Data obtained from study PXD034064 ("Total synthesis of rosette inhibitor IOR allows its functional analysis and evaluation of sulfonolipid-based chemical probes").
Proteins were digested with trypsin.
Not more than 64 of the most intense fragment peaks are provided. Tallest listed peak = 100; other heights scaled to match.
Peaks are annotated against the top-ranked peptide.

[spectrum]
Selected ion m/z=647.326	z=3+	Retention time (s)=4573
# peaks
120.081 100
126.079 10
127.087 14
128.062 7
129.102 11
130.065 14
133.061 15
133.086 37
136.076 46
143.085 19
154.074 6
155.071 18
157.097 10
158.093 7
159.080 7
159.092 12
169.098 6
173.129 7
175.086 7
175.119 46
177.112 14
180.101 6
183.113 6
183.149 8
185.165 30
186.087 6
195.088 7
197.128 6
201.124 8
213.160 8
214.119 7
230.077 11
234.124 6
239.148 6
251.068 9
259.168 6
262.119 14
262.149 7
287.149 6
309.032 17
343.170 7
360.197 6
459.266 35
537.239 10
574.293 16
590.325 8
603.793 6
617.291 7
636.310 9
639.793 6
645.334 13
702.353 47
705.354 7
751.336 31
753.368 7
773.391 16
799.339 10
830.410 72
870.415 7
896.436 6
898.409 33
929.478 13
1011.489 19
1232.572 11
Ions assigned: 120.081 imm(F), 129.102 int VG-CO, 157.097 int VG, 158.093 y1-NH3+, 175.119 y1+, 185.165 int LV-CO, 186.087 int NA, 195.088 b2+, 213.160 int LV, 214.119 int VN, 230.077 int DN, 343.170 y3-NH3+, 360.197 y3+, 459.266 y4+, 537.239 b5+, 574.293 y5+, 636.310 b6+, 645.334 y6+, 702.353 y7+, 751.336 b7+, 773.391 y8+, 830.410 y9+, 870.415 a8+, 898.409 b8+, 929.478 y10+, 1011.489 b9+
Matches:
- GHDNLVDFLVGAGADVNAR	confident
Mods: none
Calculated monoisotopic mass: 1938.9548 Da
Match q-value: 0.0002
Protein match: Uncharacterized protein (PTSG_04357, F2U8B4)
Neutral mass: 1938.956 Da